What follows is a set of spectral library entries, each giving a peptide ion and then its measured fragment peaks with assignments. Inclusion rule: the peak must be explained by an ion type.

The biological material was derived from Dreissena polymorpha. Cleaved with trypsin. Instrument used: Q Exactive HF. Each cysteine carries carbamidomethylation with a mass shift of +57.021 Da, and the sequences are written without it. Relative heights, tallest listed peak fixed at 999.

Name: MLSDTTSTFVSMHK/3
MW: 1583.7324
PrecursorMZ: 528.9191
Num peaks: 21
110.071 396 imm H
120.081 575 imm F
129.102 342 y1-H2O
130.086 164 y1-NH3
147.112 189 y1
173.128 116 int(LS-CO)
201.124 136 int(LS)
203.066 237 int(SD)
217.137 999 a2
245.131 134 b2
266.161 188 y2-H2O
284.172 362 y2
286.104 113 int(SDT-H2O)
304.113 131 int(SDT)
356.139 109 int(SMH)
415.212 120 y3
502.242 334 y4
601.312 274 y5
748.385 196 y6
849.429 147 y7
936.464 203 y8
Certainty: 99%

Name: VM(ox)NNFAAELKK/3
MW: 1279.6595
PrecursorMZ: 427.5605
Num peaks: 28
102.055 40 imm E
120.081 999 imm F
129.102 641 y1-H2O
130.086 70 y1-NH3
143.081 57 int(AA)
147.113 101 y1
173.092 19 int(AE-CO)
201.085 102 int(AE)
229.093 51 int(NN)
242.186 155 int(LK)
247.110 126 b2
257.197 34 y2-H2O
262.086 40 int(M(ox)N)
272.124 85 int(AAE)
275.208 149 y2
314.172 31 int(AEL)
361.154 40 b3
388.292 96 y3
411.198 56 b4-CH4SO
447.202 48 a4
458.170 45 b4-NH3
475.197 269 b4
499.324 38 y4-H2O
517.333 61 y4
558.266 39 b5-CH4SO
588.371 189 y5
622.266 58 b5
659.407 86 y6
Certainty: 99%

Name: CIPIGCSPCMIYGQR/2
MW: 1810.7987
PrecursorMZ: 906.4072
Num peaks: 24
133.043 82 a1
175.119 81 y1
183.149 620 int(IP-CO)
211.144 169 int(IP)
246.127 999 a2
258.089 17 int(PC)
268.166 122 int(PIG)
274.122 240 b2
360.200 117 y3
371.174 22 b3
428.196 82 int(PIGC)
512.743 43 y8++
515.228 50 int(PIGCS)
523.262 185 y4
636.350 46 y5
767.391 46 y6
769.853 141 y13++
927.416 50 y7
1024.469 529 y8
1111.497 231 y9
1271.529 151 y10
1328.555 763 y11
1521.660 24 y13-NH3
1538.695 563 y13
Certainty: 99%

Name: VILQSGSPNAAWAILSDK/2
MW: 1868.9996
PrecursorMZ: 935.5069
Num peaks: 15
129.102 607 y1-H2O
147.112 349 y1
159.091 301 imm W
185.165 767 a2
213.160 999 b2
349.170 301 y3
462.257 388 y4
575.339 302 y5
611.293 168 int(PNAAWA)
646.378 347 y6
832.452 165 y7
1185.625 721 y11
1272.647 154 y12
1329.677 428 y13
1416.718 573 y14
Certainty: 99%